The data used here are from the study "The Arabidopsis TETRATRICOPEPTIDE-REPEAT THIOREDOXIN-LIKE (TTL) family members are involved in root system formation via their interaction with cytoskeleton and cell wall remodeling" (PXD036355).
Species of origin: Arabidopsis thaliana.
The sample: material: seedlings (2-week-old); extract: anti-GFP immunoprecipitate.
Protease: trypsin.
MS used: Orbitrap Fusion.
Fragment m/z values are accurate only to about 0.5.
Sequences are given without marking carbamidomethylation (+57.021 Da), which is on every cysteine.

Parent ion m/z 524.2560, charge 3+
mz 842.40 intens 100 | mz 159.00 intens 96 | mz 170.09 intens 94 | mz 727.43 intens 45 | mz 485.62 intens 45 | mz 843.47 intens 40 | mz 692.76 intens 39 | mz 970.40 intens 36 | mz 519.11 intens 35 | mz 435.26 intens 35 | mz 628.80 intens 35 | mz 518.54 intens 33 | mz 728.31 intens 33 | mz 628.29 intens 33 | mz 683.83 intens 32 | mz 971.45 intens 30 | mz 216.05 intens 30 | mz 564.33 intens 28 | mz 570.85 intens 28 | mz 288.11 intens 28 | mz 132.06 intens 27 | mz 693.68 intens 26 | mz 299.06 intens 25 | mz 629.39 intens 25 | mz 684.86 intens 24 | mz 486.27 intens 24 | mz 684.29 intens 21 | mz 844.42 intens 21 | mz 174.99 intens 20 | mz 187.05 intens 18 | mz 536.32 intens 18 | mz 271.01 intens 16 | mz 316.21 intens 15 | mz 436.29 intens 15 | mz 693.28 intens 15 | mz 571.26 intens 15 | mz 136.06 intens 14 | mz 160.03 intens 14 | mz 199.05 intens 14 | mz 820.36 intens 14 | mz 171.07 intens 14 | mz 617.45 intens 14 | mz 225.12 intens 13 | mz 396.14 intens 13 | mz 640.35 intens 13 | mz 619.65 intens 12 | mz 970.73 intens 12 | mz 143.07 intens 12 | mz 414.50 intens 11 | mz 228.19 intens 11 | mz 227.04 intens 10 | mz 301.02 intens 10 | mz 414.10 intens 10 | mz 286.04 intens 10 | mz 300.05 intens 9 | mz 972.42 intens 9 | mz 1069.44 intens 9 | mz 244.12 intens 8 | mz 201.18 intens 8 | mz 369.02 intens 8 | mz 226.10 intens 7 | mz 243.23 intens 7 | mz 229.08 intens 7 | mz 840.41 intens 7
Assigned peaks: 174.99: y1 +R; 435.26: y3 +FL; 564.33: y4 +E; 727.43: y5 +Y; 842.40: y6 +D; 970.40: y7 +K; 485.62: y7^2+; 1069.44: y8 +V; 570.85: y9^2+ +A; 628.80: y10^2+ +D; 692.76: y11^2+ +E; 316.21: b2 +WE; 288.11: y2 or a2; 518.54: precursor-H2O^3+; 136.06: Imm-Y; 159.00: Imm-W; 843.47: y6 isotope
Likeliest peptide: WEDAVKDYEFLR (0.99)
Formula: C73H103N17O22; Precursor mass error: -0.1 ppm; Matched intensity: 43%; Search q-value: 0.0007; Precursor neutral mass: 1569.746 Da; Order not fixed by the main ion series: F10-L11